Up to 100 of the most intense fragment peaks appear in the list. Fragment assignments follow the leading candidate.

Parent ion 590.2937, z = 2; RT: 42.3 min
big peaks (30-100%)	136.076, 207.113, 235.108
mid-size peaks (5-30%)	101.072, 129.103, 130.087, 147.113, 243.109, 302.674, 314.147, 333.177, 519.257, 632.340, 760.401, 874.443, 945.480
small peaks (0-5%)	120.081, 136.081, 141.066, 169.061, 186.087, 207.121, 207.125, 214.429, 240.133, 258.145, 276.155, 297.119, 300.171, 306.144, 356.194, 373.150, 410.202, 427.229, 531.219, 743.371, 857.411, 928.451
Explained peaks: none
Peptide matches: no confident match
Measured neutral mass: 1178.573 Da

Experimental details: The sample: organism: mouse gut metagenome; material: faeces. The protein sample was treated with trypsin for digestion. Peptides were fragmented with HCD and the spectra were recorded on Q Exactive HF.